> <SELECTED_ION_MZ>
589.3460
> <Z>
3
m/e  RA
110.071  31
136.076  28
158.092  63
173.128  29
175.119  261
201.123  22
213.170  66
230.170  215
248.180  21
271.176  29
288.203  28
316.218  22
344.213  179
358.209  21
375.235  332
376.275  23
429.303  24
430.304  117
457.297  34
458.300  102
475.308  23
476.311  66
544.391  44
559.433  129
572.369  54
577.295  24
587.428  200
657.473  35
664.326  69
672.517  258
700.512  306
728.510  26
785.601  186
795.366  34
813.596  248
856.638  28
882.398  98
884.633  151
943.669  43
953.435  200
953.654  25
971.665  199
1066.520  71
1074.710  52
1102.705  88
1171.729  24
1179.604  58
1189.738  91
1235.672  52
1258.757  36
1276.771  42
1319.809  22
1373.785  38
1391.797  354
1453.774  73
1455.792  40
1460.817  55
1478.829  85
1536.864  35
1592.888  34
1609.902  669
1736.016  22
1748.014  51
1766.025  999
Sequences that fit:
1. (tmt)-K(tmt)LIASMSSDSLR 99%
PTMs: a TMT 6/10/11-plex tag on the N-terminus and a TMT 6/10/11-plex tag on K1; Precursor error: -0.7 ppm; Matched intensity: 73%; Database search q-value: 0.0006; From protein: Coagulation factor XIII A chain (F13A1, P00488); Protein's organism: Homo sapiens; Residues the ladder does not order: none
Ions assigned: {"175.119": "y1", "288.203": "y2", "375.235": "y3", "577.295": "y5", "664.326": "y6", "795.366": "y7", "882.398": "y8", "953.435": "y9", "1066.520": "y10", "1179.604": "y11", "587.428": "b1", "700.512": "b2", "813.596": "b3", "884.633": "b4", "971.665": "b5", "1102.705": "b6", "1189.738": "b7", "1276.771": "b8", "1391.797": "b9", "1478.829": "b10", "158.092": "y1-17", "271.176": "y2-17", "358.209": "y3-17", "953.654": "b5-18", "1171.729": "b7-18", "1258.757": "b8-18", "1373.785": "b9-18", "1460.817": "b10-18", "559.433": "a1", "672.517": "a2", "785.601": "a3", "856.638": "a4", "943.669": "a5", "1074.710": "a6", "1766.025": "prec", "173.128": "int SL-28", "201.123": "int SL", "230.170": "cleaved tag"}

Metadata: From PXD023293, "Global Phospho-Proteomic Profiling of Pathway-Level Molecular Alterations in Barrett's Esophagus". The sample was taken from Homo sapiens. Recorded for this sample: material: esophageal biopsy; multiplexed: Barrett's esophagus, paired adjacent normal and non-Barrett's control biopsies. Cleaved with trypsin. Acquired on Q Exactive HF-X. Where isotope peaks gave a fragment's charge, it was converted to its singly charged m/z.